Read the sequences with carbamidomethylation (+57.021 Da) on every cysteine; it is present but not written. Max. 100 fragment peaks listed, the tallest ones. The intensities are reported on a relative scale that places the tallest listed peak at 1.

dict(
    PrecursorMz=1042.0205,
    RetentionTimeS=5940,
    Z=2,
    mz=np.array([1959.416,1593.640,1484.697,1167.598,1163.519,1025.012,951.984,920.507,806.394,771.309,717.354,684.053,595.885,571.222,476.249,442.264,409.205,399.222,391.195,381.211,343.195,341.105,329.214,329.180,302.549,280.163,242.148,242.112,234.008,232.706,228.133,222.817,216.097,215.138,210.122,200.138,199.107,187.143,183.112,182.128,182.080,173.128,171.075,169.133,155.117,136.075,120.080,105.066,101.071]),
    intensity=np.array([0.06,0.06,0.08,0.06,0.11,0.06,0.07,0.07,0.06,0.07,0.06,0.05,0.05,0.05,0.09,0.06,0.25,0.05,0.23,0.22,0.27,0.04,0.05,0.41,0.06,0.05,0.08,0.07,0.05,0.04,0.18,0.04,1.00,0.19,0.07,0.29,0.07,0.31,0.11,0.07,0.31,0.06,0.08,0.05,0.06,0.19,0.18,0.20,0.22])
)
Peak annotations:
  182.080 y1
  409.205 y3
  920.507 y8
  216.097 b2
  329.180 b3
  476.249 b4
  806.394 b8
  1163.519 b11
  391.195 y3-H2O
  717.354 b7-H2O
  187.143 internal-TI-CO
  199.107 internal-PT
  200.138 internal-QV-CO
  215.138 internal-TI
  228.133 internal-QV
  242.148 internal-QI
  343.195 internal-TIQ
  399.222 internal-PTVT
  442.264 internal-VTIQ
  101.071 imm. Q
  120.080 imm. F
  136.075 imm. Y
Candidate: SQIFSTAADNQPTVTIQVY 0.90
PTMs: none; Precursor mass error: -0.2 ppm; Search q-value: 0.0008; Protein: Endoplasmic reticulum chaperone BIP (Bm13661, A0A0H5S5G0); Residues: 462-480; Taxon: Brugia malayi; Specificity: one end was not made by the enzyme

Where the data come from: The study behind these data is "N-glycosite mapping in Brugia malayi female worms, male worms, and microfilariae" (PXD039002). This sample is of Brugia malayi origin. Recorded for this sample: material: whole worms; time: adult female; treatment: PNGase F deglycosylation in 18O water; extract: total tryptic peptides (no enrichment). Proteolysis was carried out with trypsin. The instrument in this experiment was Q Exactive; ions were fragmented by HCD.